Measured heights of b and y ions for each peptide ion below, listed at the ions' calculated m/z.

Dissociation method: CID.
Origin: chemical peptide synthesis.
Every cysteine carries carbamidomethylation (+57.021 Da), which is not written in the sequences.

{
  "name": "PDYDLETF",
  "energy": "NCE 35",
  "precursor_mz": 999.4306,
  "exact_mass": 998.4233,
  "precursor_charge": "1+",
  "m_z": [376.150, 396.177, 491.177, 509.261, 604.261, 624.288, 733.304, 787.351, 834.352],
  "height": [10, 1, 66, 2, 42, 2, 100, 4, 97],
  "assignment": ["b3", "y3", "b4", "y4", "b5", "y5", "b6", "y6", "b7"]
}

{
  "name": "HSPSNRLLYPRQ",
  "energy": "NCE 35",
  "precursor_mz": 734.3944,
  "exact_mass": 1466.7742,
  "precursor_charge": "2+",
  "m_z": [225.098, 340.167, 400.230, 473.285, 530.307, 534.783, 563.294, 573.823, 583.309, 622.349, 661.360, 665.865, 676.378, 679.327, 789.462, 792.411, 905.495, 1059.606, 1068.558, 1146.638, 1165.611, 1243.691, 1321.712, 1330.723],
  "height": [11, 1, 12, 3, 3, 3, 15, 5, 5, 33, 100, 26, 13, 11, 18, 3, 12, 2, 32, 1, 3, 5, 4, 2],
  "assignment": ["b2", "b6 2+", "y3", "y7 2+", "y8 2+", "b9 2+", "y4", "y9 2+", "b10 2+", "y10 2+", "b11 2+", "y11 2+", "y5", "b6", "y6", "b7", "b8", "y8", "b9", "y9", "b10", "y10", "b11", "y11"]
}

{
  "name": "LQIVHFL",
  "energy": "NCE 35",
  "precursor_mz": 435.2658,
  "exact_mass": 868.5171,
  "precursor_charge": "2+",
  "m_z": [132.102, 242.150, 279.170, 355.234, 369.719, 378.724, 416.229, 454.302, 515.298, 591.361, 628.382, 738.430, 756.440],
  "height": [4, 58, 6, 20, 25, 13, 15, 5, 22, 5, 100, 7, 4],
  "assignment": ["y1", "b2", "y2", "b3", "b6 2+", "y6 2+", "y3", "b4", "y4", "b5", "y5", "b6", "y6"]
}

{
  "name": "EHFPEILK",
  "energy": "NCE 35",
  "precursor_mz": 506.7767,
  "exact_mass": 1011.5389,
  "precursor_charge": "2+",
  "m_z": [267.109, 414.177, 442.255, 599.376, 746.445],
  "height": [25, 25, 19, 94, 100],
  "assignment": ["b2", "b3", "y7 2+", "y5", "y6"]
}

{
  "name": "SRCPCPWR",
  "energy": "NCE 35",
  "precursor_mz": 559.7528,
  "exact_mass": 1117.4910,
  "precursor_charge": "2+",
  "m_z": [175.119, 244.140, 251.116, 309.644, 331.131, 358.171, 361.198, 379.657, 404.171, 438.186, 458.251, 472.697, 501.224, 516.237, 618.282, 661.254, 715.334, 758.307, 875.365, 944.387],
  "height": [33, 27, 7, 2, 6, 8, 6, 8, 29, 19, 44, 7, 10, 18, 9, 49, 100, 6, 61, 70],
  "assignment": ["y1", "b2", "b4 2+", "y4 2+", "b5 2+", "y5 2+", "y2", "b6 2+", "b3", "y6 2+", "y3", "b7 2+", "b4", "y7 2+", "y4", "b5", "y5", "b6", "y6", "b7"]
}

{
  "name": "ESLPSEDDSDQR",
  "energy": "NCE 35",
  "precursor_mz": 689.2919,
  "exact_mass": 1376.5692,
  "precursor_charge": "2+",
  "m_z": [303.178, 330.166, 418.204, 505.237, 514.251, 524.713, 581.255, 620.263, 643.293, 735.290, 864.333, 951.365, 1048.418, 1075.406, 1248.534],
  "height": [7, 2, 1, 3, 1, 100, 13, 4, 2, 10, 5, 6, 44, 4, 1],
  "assignment": ["y2", "b3", "y3", "y4", "b5", "y9 2+", "y10 2+", "y5", "b6", "y6", "y7", "y8", "y9", "b10", "y11"]
}

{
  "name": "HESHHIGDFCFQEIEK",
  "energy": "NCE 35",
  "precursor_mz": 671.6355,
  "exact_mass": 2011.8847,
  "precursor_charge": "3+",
  "m_z": [259.645, 267.109, 276.155, 314.633, 354.141, 371.175, 389.239, 397.208, 399.686, 457.199, 477.223, 491.200, 518.282, 530.733, 550.758, 608.271, 610.749, 628.259, 636.782, 646.341, 684.283, 693.324, 741.343, 748.312, 761.853, 793.409, 798.364, 812.833, 830.383, 869.376, 873.899, 913.391, 933.897, 938.420, 953.440, 1060.459, 1100.508, 1215.535, 1220.490, 1272.557, 1367.559, 1385.641, 1522.699],
  "height": [1, 22, 9, 62, 4, 44, 11, 13, 13, 73, 1, 36, 9, 18, 4, 1, 32, 63, 3, 14, 11, 24, 11, 26, 38, 36, 4, 72, 9, 42, 68, 10, 46, 51, 34, 4, 42, 11, 2, 100, 1, 16, 2],
  "assignment": ["y4 2+", "b2", "y2", "b5 2+", "b3", "b6 2+", "y3", "y6 2+", "b7 2+", "b8 2+", "y7 2+", "b4", "y4", "b9 2+", "y8 2+", "y9 2+", "b10 2+", "b5", "y10 2+", "y5", "b11 2+", "y11 2+", "b6", "b12 2+", "y12 2+", "y6", "b7", "b13 2+", "y13 2+", "b14 2+", "y14 2+", "b8", "b15 2+", "y15 2+", "y7", "b9", "y8", "y9", "b10", "y10", "b11", "y11", "y12"]
}